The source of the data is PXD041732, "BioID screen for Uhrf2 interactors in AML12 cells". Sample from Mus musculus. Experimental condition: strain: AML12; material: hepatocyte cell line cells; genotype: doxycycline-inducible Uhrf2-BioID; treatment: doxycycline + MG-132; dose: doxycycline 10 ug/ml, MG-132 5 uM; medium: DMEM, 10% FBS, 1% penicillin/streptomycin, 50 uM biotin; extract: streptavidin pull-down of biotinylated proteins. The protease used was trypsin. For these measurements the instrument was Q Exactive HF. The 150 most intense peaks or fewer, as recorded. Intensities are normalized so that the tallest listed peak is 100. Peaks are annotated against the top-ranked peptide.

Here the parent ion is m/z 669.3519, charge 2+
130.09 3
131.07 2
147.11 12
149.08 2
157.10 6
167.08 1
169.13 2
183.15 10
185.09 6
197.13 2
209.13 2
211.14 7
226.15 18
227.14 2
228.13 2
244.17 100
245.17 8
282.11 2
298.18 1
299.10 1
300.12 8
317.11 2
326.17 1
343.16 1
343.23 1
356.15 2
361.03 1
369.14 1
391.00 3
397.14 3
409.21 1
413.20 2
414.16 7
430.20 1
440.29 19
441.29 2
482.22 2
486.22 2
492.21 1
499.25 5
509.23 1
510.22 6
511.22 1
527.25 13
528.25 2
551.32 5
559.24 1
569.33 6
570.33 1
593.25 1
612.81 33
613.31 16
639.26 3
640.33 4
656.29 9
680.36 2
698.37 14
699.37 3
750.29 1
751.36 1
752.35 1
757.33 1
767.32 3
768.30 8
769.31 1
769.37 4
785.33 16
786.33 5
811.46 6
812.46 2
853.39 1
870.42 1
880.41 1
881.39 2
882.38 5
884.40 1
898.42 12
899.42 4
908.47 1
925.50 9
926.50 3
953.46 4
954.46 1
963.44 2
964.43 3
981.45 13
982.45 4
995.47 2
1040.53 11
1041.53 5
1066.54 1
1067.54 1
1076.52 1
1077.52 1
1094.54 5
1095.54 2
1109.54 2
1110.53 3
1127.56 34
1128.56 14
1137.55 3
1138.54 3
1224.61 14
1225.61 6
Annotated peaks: 244.17 y2, 1127.56 y10, 612.81 y11 2+, 440.29 y4, 226.15 y2-H2O, 613.31 y11 2+ isotope, 698.37 y6, 1128.56 y10 isotope, 1224.61 y11, 527.25 b5, 898.42 b8, 147.11 y1, 1040.53 y9, 183.15 a2, 656.29 int PSDNLE, 925.50 y8, 300.12 int PSD, 245.17 y2 isotope, 211.14 b2, 414.16 int PSDN, 185.09 int PS, 157.10 int PS-CO, 1225.61 y11 isotope, 811.46 y7, 510.22 b5-NH3, 569.33 y5, 1041.53 y9 isotope, 1094.54 b10, 499.25 a5, 551.32 y5-H2O, 769.37 b7, 640.33 b6, 899.42 b8 isotope, 926.50 y8 isotope, 1110.53 y10-NH3, 130.09 y1-NH3, 699.37 y6 isotope, 169.13 int PV-CO, 680.36 y6-H2O, 282.11 int PSD-H2O, 1095.54 b10 isotope, 995.47 b9, 227.14 y2-NH3, 228.13 int NL, 197.13 int PV, 413.20 b4, 881.39 b8-NH3, 486.22 int NLEE, 356.15 int EEP, 528.25 b5 isotope, 812.46 y7 isotope, 441.29 y4 isotope, 317.11 int SDN, 1109.54 y10-H2O, 880.41 b8-H2O, 870.42 a8, 298.18 b3, 430.20 int SDNL, 908.47 y8-NH3, 1066.54 a10, 752.35 b7-NH3, 167.08 int PS-H2O, 343.23 y3, 570.33 y5 isotope, 751.36 b7-H2O, 299.10 int SDN-H2O, 1077.52 b10-H2O isotope, 343.16 int DNL, 509.23 b5-H2O, 511.22 b5-NH3 isotope, 326.17 int EPV, 1076.52 b10-H2O, 1067.54 a10 isotope
Sequence: IPSDNLEEPVPK - 99%
PTMs: none; Molecular formula: C59H96N14O21; Calculated monoisotopic mass: 1336.6874 Da; Share of listed intensity explained: 83%; Backbone bonds with an ion: 11 of 11; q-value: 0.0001; Protein match: Activity-dependent neuroprotector homeobox protein (Adnp, Q9Z103); Taxon: Mus musculus; Precursor neutral mass: 1336.689 Da